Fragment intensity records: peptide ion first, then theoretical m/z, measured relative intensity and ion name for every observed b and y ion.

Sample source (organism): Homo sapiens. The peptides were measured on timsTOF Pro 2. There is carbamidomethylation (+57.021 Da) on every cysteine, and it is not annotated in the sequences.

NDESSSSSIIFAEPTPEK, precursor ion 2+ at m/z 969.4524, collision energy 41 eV
446.152   100 "b4"
359.120   82 "b3"
571.309   80 "y5"
474.256   78 "y4"
794.280   78 "b8"
373.208   67 "y3"
1144.625   67 "y10"
700.351   60 "y6"
1020.448   60 "b10"
1031.541   60 "y9"
771.388   51 "y7"
620.216   27 "b6"
918.457   22 "y8"

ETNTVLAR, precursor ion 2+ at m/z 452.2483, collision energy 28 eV
458.309   100 "y4"
559.356   93 "y5"
673.399   72 "y6"
359.240   71 "y3"
246.156   36 "y2"
774.447   18 "y7"
446.188   10 "b4"

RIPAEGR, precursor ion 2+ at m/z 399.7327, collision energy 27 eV
529.273   100 "y5"
642.357   38 "y6"
567.325   36 "b5"
438.282   32 "b4"
232.140   20 "y2"
361.183   18 "y3"
432.220   17 "y4"
270.192   12 "b2"
624.346   8 "b6"

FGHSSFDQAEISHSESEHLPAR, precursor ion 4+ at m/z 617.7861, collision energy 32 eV
625.300   100 "y11(2+)"
343.209   93 "y3"
456.293   64 "y4"
342.156   51 "b3"
778.315   40 "b7"
581.784   38 "y10(2+)"
489.209   36 "b9(2+)"
681.842   35 "y12(2+)"
297.180   35 "y5(2+)"
453.691   35 "b8(2+)"
873.871   34 "b16(2+)"
1025.501   34 "y9"
513.254   33 "y9(2+)"
389.661   29 "b7(2+)"
405.217   28 "y7(2+)"
781.882   28 "y14(2+)"
765.834   27 "b14(2+)"
429.188   26 "b4"
903.424   26 "y16(2+)"
593.352   25 "y5"
746.363   25 "y13(2+)"
663.289   25 "b6"
809.426   24 "y7"
938.469   23 "y8"
516.220   23 "b5"
246.156   22 "y2"
722.394   15 "y6"
938.393   15 "b17(2+)"
1020.474   15 "y18(2+)"
977.411   14 "b9"
610.273   7 "b11(2+)"
906.374   7 "b8"
845.911   6 "y15(2+)"
1106.454   6 "b10"

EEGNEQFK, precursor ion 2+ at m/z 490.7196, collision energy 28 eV
722.347   100 "y6"
422.240   86 "y3"
430.157   40 "b4"
851.389   39 "y7"
551.282   38 "y4"
294.181   35 "y2"
259.092   32 "b2"
665.325   18 "y5"
559.199   8 "b5"

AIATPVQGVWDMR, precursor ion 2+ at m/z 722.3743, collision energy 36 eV
357.213   100 "b4"
706.334   70 "y5"
763.356   55 "y6"
306.159   45 "y2"
891.414   45 "y7"
421.186   44 "y3"
1259.620   42 "y11"
607.266   40 "y4"
454.266   39 "b5"
837.483   38 "b9"
1087.535   35 "y9"
553.334   25 "b6"
256.166   23 "b3"
990.483   20 "y8"
1188.583   10 "y10"

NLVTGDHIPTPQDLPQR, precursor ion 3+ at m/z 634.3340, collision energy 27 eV
837.434   100 "y15(2+)"
513.314   65 "y4"
400.230   64 "y3"
477.754   46 "y8(2+)"
327.203   40 "b3"
427.230   40 "y7(2+)"
853.453   38 "y7"
737.376   38 "y13(2+)"
582.822   34 "y10(2+)"
425.725   32 "b8(2+)"
228.134   30 "b2"
526.280   30 "y9(2+)"
524.775   27 "b10(2+)"
1048.542   27 "b10"
378.704   26 "y6(2+)"
708.865   26 "y12(2+)"
893.976   26 "y16(2+)"
737.358   16 "b7"
787.900   16 "y14(2+)"
756.400   13 "y6"
628.341   7 "y5"
850.442   7 "b8"
1051.553   6 "y9"

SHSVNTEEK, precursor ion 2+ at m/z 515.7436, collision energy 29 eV
806.389   100 "y7"
312.130   49 "b3"
755.332   43 "b7"
719.357   33 "y6"
506.246   23 "y4"
525.242   9 "b5"
884.374   9 "b8"

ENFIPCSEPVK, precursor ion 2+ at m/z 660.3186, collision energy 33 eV
816.392   100 "y7"
244.093   70 "b2"
391.161   55 "b3"
929.476   42 "y8"
719.339   34 "y6"
343.234   26 "y3"
559.309   25 "y5"
504.245   10 "b4"

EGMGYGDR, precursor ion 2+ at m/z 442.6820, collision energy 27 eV
567.252   100 "y5"
698.293   46 "y6"
755.314   36 "y7"
347.167   24 "y3"
510.231   9 "y4"

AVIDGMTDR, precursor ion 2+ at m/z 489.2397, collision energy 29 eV
694.282   100 "y6"
807.367   82 "y7"
579.255   75 "y5"
391.194   20 "y3"
522.234   15 "y4"
399.224   9 "b4"
906.435   3 "y8"

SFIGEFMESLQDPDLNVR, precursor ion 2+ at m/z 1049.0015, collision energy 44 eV
713.394   100 "y6"
828.421   69 "y7"
405.213   66 "b4"
681.324   64 "b6"
812.365   54 "b7"
534.256   46 "b5"
1156.596   45 "y10"
941.407   37 "b8"
956.480   36 "y8"
1069.564   31 "y9"
1028.439   30 "b9"
1141.523   19 "b10"
388.230   18 "y3"
501.314   15 "y4"